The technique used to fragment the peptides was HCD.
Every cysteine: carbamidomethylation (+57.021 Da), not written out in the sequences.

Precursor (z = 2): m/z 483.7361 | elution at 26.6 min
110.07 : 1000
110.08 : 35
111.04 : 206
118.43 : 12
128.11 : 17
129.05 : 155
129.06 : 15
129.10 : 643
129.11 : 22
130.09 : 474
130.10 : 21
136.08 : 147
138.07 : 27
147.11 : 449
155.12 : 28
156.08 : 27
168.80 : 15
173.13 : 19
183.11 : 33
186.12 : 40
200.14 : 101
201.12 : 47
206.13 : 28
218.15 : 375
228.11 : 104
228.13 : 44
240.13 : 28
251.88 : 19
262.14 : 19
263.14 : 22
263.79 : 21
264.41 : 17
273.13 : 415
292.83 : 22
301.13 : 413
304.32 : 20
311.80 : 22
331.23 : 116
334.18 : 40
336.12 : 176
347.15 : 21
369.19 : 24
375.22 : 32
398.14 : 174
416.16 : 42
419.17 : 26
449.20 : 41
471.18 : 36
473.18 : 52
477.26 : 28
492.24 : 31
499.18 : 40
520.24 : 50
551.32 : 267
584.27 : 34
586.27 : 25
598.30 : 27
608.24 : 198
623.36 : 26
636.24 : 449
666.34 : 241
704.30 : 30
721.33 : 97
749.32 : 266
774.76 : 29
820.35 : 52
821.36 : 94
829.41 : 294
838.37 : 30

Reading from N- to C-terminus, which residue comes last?
Lysine, i.e. K.

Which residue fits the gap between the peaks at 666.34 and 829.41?
Spacing 163.07 -> tyrosine (Y), residue mass 163.06.

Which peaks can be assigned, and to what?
{"y1 +K": 147.11, "y2 +A": 218.15, "y3 +L": 331.23, "y5 +GY": 551.32, "y6 +D": 666.34, "y7 +Y": 829.41, "b2 +HY": 301.13, "b3 +D": 416.16, "b4 +G": 473.18, "b5 +Y": 636.24, "b6 +L": 749.32, "b7 +A": 820.35, "y1-H2O": 129.10, "y1-NH3": 130.09, "y2-H2O": 200.14, "y2-NH3": 201.12, "b3-H2O": 398.14, "a2": 273.13, "a5": 608.24, "a6": 721.33, "internal-GYL": 334.18, "internal-YDG": 336.12, "internal-DGYL": 449.20, "internal-YDGY": 499.18, "imm. H": 110.07, "imm. Y": 136.08}

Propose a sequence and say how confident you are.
{"HYDGYLAK": 0.99}